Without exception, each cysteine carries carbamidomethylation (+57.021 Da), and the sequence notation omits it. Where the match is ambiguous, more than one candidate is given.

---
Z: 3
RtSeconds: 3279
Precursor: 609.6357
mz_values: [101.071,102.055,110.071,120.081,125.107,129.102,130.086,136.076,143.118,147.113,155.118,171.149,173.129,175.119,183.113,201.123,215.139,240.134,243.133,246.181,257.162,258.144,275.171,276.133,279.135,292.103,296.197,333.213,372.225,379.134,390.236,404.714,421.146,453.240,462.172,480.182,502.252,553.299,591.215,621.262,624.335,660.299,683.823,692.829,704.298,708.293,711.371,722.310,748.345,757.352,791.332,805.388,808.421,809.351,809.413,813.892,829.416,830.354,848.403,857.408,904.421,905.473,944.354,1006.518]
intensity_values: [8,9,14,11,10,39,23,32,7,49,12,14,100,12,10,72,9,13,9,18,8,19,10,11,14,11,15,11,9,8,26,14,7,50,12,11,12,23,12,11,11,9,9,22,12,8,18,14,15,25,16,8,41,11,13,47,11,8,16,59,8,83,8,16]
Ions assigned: 147.113 (y1 +K); 246.181 (y2 +V); 333.213 (y3 +S); 390.236 (y4 +G); 553.299 (y5 +Y); 624.335 (y6 +A); 711.371 (y7 +S); 808.421 (y8 +P); 404.714 (y8 2+); 905.473 (y9 +P); 453.240 (y9 2+); 1006.518 (y10 +T); 692.829 (y14 2+); 757.352 (y15 2+ +E); 813.892 (y16 2+ +L); 857.408 (y17 2+ +S); 201.123 (b2 +LS); 129.102 (y1-H2O); 130.086 (y1-NH3); 372.225 (y4-H2O); 683.823 (y14-H2O 2+); 748.345 (y15-H2O 2+); 848.403 (y17-H2O 2+); 183.113 (b2-H2O); 296.197 (b3-H2O); 904.421 (b9-H2O); 173.129 (a2); 215.139 (int(LE-CO)); 243.133 (int(LE)); 292.103 (int(GD(-18.01)H)); 379.134 (int(GD(-18.01)HS)); 421.146 (int(EGD(-18.01)H)); 102.055 (immonium E); 110.071 (immonium H); 136.076 (immonium Y)
Peptide: LSLEGD(-18.01)HSTPPSAYGSVK
Confidence: 0.65
Alternative assignments: LSLEGDHS(-18.01)TPPSAYGSVK (confidence 0.15); another sequence or form (confidence 0.20)
Precursor neutral mass: 1825.885 Da

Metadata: The study covers Homo sapiens and Mus musculus. Sample conditions: material: pancreatic islets. Proteins were subjected to digestion with trypsin. Spectra from Q Exactive, fragmentation method HCD.